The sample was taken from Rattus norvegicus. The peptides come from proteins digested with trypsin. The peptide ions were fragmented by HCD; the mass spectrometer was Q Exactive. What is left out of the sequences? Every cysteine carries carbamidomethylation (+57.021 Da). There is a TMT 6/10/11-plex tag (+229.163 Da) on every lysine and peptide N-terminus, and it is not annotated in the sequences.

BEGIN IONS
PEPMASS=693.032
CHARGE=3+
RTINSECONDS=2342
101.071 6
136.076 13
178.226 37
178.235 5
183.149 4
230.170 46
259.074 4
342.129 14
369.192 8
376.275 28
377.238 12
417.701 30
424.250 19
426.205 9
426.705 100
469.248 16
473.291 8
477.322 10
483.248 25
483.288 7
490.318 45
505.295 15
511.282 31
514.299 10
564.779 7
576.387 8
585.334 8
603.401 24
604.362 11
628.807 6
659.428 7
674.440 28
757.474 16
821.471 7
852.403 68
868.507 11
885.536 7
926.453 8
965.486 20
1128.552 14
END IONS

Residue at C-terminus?
K (lysine).

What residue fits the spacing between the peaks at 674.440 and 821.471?
Observed 147.031, residue mass 147.035, matched to methionine (M) with oxidation.

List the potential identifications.
GHSPEDIYQM(+15.99)ALNK (very high)

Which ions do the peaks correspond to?
b6++	426.705
b6	852.403
tag ion	230.170
y2	490.318
b3	511.282
b6-H2O++	417.701
y4	674.440
y1	376.275
b7++	483.248
y3	603.401
b7	965.486
b2	424.250
y5-CH4SO	757.474
internal PED	342.129
b8	1128.552
imm(Y)	136.076
y2-NH3	473.291
b5++	369.192
a3	483.288
y5	821.471
b8++	564.779
y6-CH4SO	885.536
b9++	628.807
imm(Q)	101.071

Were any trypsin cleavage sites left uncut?
No missed sites.